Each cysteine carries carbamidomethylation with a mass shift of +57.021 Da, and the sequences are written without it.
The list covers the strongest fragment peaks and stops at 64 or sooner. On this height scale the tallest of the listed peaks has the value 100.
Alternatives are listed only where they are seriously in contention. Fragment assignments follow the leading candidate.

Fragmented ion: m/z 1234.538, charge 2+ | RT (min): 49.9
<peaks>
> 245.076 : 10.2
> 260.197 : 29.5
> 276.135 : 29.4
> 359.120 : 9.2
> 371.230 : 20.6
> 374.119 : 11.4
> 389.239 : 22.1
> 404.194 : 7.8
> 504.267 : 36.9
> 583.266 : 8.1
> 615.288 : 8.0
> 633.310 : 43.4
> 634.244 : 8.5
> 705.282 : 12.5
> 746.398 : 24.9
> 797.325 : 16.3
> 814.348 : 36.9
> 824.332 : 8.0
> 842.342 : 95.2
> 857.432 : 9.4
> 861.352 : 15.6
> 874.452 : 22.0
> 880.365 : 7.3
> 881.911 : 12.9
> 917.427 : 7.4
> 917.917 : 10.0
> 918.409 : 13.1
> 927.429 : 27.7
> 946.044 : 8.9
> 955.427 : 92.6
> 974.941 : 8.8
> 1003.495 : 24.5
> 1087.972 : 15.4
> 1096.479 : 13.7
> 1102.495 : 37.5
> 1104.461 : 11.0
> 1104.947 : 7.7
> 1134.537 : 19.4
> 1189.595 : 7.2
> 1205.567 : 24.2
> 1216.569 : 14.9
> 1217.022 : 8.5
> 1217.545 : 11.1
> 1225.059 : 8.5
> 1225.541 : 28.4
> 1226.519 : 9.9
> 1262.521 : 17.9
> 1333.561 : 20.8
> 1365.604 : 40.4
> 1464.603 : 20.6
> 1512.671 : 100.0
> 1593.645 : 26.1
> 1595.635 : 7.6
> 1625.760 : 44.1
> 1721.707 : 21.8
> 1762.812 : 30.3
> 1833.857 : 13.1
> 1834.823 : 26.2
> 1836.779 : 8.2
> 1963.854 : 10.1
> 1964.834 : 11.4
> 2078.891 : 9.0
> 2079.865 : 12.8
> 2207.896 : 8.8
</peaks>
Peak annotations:
* 260.20 = y2+ +IK
* 389.24 = y3+ +E
* 504.27 = y4+ +D
* 633.31 = y5+ +E
* 746.40 = y6+ +I
* 874.45 = y7+ +Q
* 1003.50 = y8+ +E
* 1134.54 = y9+ +M
* 1205.57 = y10+ +A
* 1365.60 = y11+ +C
* 1512.67 = y12+ +F
* 1625.76 = y13+ +I
* 1762.81 = y14+ +H
* 881.91 = y14++
* 1833.86 = y15+ +A
* 917.43 = y15++
* 974.94 = y16++ +D
* 1096.48 = y18++ +QD
* 276.14 = b2+ +FQ
* 404.19 = b3+ +Q
* 634.24 = b5+ +DD
* 705.28 = b6+ +A
* 842.34 = b7+ +H
* 955.43 = b8+ +I
* 1102.50 = b9+ +F
* 1262.52 = b10+ +C
* 1333.56 = b11+ +A
* 1464.60 = b12+ +M
* 1593.65 = b13+ +E
* 797.33 = b13++
* 1721.71 = b14+ +Q
* 861.35 = b14++
* 2207.90 = b18+
* 1104.46 = b18++
* 371.23 = y3-H2O+
* 857.43 = y7-NH3+
* 1087.97 = y18-NH3++
* 824.33 = b7-H2O+
* 814.35 = a7+
* 927.43 = a8+
* 1225.54 = prec-NH3++
* 245.08 = internal ED
* 359.12 = internal QDD
* 374.12 = internal EDE
Peptide call: FQQDDAHIFCAMEQIEDEIK via the M+1 peak
Certainty: fairly high, 90%
Formula: C106H159N27O37S2
Cleavages seen: 17 of 19
Protein match: Threonine--tRNA ligase 1, cytoplasmic (TARS1, P26639)
Protein's organism: Homo sapiens

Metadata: Derived from Homo sapiens. Recorded for this sample: run type: fraction series; material: cell lysate tryptic digest; method: 2D SCX-RP UHPLC-MS/MS, short gradients; fraction: SCX 50 mM salt step. Peptides were generated by digestion with trypsin. The peptide ions were fragmented by HCD.